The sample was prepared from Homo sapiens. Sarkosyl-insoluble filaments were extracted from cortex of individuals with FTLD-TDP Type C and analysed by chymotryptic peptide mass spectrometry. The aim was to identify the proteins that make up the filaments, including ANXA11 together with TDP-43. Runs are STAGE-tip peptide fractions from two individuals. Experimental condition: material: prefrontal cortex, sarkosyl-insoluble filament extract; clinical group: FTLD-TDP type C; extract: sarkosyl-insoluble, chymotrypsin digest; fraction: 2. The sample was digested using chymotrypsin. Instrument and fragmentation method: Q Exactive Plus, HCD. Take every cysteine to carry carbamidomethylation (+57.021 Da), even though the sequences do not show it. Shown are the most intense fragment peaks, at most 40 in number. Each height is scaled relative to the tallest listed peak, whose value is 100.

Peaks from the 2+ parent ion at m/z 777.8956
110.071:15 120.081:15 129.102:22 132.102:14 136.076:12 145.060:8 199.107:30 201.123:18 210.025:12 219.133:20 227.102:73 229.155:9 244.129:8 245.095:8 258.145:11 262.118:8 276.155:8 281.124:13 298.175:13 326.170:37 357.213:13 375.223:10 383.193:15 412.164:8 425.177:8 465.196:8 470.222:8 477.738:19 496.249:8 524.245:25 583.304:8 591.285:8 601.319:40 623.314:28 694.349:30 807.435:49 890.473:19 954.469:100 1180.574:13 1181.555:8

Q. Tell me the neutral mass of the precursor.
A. That works out to 1553.777 Da: (m/z − 1.00728) × 2.

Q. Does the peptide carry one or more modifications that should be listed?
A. Yes (oxidation on M9).

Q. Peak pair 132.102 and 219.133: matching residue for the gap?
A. Gap: 87.031 | Match: serine (S) | Residue mass: 87.032

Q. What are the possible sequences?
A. TGEHVVALM(+15.99)PEVGSL - 0.99

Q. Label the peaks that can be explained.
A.
m/z 110.071: H immonium
m/z 132.102: y1
m/z 145.060: internal GS
m/z 199.107: internal PE-28
m/z 201.123: y2-18
m/z 219.133: y2
m/z 227.102: internal PE
m/z 244.129: internal VGS
m/z 245.095: internal M(+15.99)P
m/z 258.145: y3-18
m/z 276.155: y3
m/z 326.170: internal PEV
m/z 357.213: y4-18
m/z 375.223: y4
m/z 383.193: internal PEVG
m/z 425.177: b4
m/z 470.222: internal PEVGS
m/z 477.738: b9^2
m/z 496.249: a5
m/z 524.245: b5
m/z 583.304: y6-18
m/z 601.319: y6
m/z 623.314: b6
m/z 694.349: b7
m/z 807.435: b8
m/z 890.473: b9-64
m/z 954.469: b9
m/z 1180.574: b11